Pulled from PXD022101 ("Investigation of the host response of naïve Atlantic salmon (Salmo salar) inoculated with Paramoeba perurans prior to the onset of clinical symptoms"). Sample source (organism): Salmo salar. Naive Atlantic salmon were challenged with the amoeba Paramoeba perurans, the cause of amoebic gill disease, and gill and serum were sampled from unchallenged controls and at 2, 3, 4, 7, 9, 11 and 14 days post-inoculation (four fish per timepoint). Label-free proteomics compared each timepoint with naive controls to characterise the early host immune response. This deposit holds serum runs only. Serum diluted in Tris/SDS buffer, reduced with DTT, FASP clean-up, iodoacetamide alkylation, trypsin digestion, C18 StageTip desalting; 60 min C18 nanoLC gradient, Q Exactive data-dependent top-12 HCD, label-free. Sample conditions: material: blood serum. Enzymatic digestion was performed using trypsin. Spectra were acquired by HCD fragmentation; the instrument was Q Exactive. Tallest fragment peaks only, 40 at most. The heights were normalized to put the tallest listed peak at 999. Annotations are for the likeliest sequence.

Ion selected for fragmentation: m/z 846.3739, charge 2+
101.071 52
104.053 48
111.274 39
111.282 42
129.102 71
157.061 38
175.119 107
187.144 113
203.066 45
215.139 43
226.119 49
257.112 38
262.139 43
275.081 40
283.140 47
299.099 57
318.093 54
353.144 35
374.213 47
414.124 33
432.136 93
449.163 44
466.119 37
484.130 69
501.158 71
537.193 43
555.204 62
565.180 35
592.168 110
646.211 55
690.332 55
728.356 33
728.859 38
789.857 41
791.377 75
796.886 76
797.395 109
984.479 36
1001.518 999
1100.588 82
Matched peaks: y1 = 175.119 | y3 = 374.213 | y6 = 690.332 | y7 = 791.377 | y9 = 1001.518 | y10 = 1100.588 | b2 = 203.066 | b3 = 318.093 | b4 = 432.136 | b5 = 592.168 | b4-H2O = 414.124 | int(LT-CO) = 187.144 | int(LT) = 215.139 | int(NC[Carbamidomethyl]) = 275.081 | Imm-Q = 101.071 | Imm-M = 104.053
Leading candidate: SDDNC[Carbamidomethyl]VPLTNAMAQR
Probability correct: 0.99
Theoretical neutral mass: 1690.7403 Da | Error: -4.2 ppm | Matched intensity: 62% | Taxon: Salmo salar | Residues the ladder does not order: S1-D2, P7-L8, N10-M12, A13-Q14